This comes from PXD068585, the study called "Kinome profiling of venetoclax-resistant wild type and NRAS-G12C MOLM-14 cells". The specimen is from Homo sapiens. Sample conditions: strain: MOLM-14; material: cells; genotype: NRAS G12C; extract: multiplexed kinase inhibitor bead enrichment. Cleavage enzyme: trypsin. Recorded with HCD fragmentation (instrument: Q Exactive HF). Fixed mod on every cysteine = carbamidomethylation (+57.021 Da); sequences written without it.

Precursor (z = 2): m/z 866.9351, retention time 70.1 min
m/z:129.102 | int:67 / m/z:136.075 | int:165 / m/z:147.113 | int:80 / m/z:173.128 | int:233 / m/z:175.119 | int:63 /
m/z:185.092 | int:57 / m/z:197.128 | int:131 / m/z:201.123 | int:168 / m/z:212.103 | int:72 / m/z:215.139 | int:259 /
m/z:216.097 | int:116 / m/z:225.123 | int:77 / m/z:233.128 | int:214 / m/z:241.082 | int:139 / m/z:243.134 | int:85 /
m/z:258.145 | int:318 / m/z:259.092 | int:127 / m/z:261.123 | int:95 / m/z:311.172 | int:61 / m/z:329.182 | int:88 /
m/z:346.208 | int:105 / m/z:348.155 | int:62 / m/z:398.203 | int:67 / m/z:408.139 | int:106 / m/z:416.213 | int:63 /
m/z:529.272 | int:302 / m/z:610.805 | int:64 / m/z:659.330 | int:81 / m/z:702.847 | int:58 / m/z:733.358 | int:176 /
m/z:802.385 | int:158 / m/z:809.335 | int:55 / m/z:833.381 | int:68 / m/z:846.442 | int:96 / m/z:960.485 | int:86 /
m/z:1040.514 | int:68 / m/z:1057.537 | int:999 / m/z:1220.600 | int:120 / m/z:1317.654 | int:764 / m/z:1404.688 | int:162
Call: SLGASPYPNLSNQQTR
Estimated confidence: 0.99
Modified residues: none | Molecular formula: C73H117N23O26 | Mass error: +0.9 ppm | Explained intensity: 77% | Bonds covered: 10 of 15 | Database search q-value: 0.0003 | Protein match: Tyrosine-protein kinase Fes/Fps (FES, P07332) | Peptide ends: one end was not made by the enzyme | Order not shown by the fragments: S1-L2, S11-T15
Assigned peaks: 136.08 is immonium Y | 173.13 is a2 | 175.12 is y1 | 185.09 is internal SP | 201.12 is b2 | 212.10 is internal PN | 216.10 is internal GAS | 233.13 is internal PY-CO | 258.15 is b3 | 261.12 is internal PY | 311.17 is b4-H2O | 329.18 is b4 | 348.16 is internal SPY | 398.20 is b5-H2O | 416.21 is b5 | 529.27 is y9++ | 610.81 is y10++ | 659.33 is y11++ | 702.85 is y12++ | 733.36 is y6 | 846.44 is y7 | 960.49 is y8 | 1040.51 is y9-NH3 | 1057.54 is y9 | 1220.60 is y10 | 1317.65 is y11 | 1404.69 is y12